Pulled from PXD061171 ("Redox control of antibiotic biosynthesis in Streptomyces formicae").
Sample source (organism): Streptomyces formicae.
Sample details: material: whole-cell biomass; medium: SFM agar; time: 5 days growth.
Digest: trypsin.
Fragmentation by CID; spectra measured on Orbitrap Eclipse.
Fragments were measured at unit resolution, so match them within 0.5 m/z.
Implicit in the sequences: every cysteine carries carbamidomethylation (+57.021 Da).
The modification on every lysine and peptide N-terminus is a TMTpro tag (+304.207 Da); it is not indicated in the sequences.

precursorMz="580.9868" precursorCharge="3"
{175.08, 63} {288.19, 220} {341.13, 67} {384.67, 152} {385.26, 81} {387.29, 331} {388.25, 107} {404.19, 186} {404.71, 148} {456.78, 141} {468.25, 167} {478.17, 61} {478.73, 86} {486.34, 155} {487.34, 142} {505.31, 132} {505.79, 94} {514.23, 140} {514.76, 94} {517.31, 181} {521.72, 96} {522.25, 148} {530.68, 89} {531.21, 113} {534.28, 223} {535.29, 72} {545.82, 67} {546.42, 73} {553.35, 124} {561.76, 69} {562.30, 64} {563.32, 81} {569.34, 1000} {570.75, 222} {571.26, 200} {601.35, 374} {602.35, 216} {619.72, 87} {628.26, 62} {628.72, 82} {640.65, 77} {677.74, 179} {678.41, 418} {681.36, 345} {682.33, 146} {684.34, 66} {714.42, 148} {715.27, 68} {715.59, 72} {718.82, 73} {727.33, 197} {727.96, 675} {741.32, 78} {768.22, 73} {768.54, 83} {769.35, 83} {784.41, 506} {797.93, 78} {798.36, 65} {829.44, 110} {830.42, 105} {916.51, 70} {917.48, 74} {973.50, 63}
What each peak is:
175.08 → y1
288.19 → y2
387.29 → y3
486.34 → y4
601.35 → y5
714.42 → y6
829.44 → y7
916.51 → y8
973.50 → y9
530.68 → y10++
534.28 → b3
681.36 → b4
768.54 → b5
456.78 → b7++
514.23 → b8++
570.75 → b9++
628.26 → b10++
677.74 → b11++
727.33 → b12++
784.41 → b13++
505.31 → b8-H2O++
561.76 → b9-H2O++
388.25 → y3 13C
535.29 → b3 13C
682.33 → b4 13C
715.27 → y6 13C
Peptide matches:
* ASAFSGSDLDVVLR	confident, 99%
Modifications: only the fixed ones
Precursor error: +0.4 ppm
Backbone bonds with an ion: 11 of 13
Protein's organism: Streptomyces formicae
Neutral mass: 1739.939 Da